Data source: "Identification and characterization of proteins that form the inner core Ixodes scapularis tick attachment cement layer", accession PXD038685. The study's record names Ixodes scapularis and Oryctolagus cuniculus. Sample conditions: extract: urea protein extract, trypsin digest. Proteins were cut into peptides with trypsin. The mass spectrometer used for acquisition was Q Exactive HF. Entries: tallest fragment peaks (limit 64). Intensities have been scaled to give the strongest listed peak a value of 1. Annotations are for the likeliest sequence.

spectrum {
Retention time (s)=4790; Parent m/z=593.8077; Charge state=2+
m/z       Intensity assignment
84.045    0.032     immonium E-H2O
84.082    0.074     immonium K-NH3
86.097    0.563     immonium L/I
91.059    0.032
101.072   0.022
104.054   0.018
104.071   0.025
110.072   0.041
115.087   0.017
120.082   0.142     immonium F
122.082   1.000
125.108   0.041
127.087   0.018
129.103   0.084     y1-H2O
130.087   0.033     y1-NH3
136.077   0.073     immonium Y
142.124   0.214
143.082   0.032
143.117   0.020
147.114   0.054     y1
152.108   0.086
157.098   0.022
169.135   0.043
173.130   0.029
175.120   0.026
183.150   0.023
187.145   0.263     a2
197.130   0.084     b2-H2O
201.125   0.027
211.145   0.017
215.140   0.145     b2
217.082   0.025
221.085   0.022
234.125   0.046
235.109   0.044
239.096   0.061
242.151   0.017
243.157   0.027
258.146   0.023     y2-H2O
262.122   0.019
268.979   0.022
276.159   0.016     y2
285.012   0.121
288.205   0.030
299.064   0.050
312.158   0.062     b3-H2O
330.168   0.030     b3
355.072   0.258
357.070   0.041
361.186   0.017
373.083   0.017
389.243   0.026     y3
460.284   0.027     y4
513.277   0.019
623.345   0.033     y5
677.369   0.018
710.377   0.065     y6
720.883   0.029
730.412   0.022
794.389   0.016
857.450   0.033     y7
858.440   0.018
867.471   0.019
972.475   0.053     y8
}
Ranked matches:
#1 LTDFSYALEK, 0.99
Modifications: none; Molecular formula: C55H83N11O18; Calculated mass: 1185.5918 Da; Intensity explained: 41%; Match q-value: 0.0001; Neutral mass: 1185.601 Da; Order taken from the database: L1-T2